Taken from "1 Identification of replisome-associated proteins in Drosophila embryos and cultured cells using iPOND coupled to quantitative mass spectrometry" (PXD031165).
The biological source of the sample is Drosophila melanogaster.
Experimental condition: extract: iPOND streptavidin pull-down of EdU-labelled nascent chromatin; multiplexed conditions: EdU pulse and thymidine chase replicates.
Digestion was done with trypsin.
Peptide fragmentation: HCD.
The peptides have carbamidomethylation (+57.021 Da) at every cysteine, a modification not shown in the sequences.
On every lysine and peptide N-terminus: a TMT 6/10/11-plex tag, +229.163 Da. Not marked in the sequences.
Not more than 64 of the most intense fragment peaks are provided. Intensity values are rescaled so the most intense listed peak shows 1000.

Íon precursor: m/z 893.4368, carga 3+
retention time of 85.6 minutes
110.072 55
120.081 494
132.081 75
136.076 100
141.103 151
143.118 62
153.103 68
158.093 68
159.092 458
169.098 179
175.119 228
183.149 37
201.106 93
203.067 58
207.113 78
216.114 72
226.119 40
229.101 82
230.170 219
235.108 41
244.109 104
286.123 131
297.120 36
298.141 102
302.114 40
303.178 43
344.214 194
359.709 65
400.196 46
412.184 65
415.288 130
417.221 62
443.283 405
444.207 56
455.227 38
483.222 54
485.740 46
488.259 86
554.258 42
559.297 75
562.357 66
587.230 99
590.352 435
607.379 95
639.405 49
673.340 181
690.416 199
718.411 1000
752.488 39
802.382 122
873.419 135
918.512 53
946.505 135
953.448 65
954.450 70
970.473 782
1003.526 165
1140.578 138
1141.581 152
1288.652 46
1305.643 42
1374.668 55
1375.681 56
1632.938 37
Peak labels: 120.08 Imm-F, 141.10 internal PA-28, 158.09 y1-17, 159.09 Imm-W, 169.10 internal PA, 175.12 y1, 201.11 internal PM-28, 203.07 internal DS, 207.11 internal SF-28, 216.11 internal GW-28, 226.12 internal QP, 229.10 internal PM, 230.17 intact tag, 235.11 internal SF, 244.11 internal GW, 286.12 internal PMG, 298.14 internal PAE, 302.11 internal WD, 303.18 y2, 344.21 b1, 400.20 y3-17, 412.18 internal PAEN, 415.29 a2, 417.22 y3, 443.28 b2, 483.22 internal PAENA, 485.74 y9^2, 488.26 y4, 554.26 internal PAENAA, 559.30 y5, 562.36 a3, 587.23 internal PMGWD, 590.35 b3, 673.34 y6, 690.42 a4, 718.41 b4, 802.38 y7, 873.42 y8, 918.51 a6, 946.51 b6, 953.45 y9-17, 954.45 y9-17 M+1, 970.47 y9, 1003.53 b7, 1140.58 y11, 1141.58 y11 M+1, 1374.67 y13, 1375.68 y13 M+1
Possible sequences:
1. NVFQPMGWDSFGLPAENAANQR - 99%
Chemical formula: C116[13C]4H177N32[15N]O35S | Mass error: -0.9 ppm | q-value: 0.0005 | Protein: leucine--tRNA ligase (LeuRS-m, Q9VZ82) | Taxon: Drosophila melanogaster | Precursor neutral mass: 2677.289 Da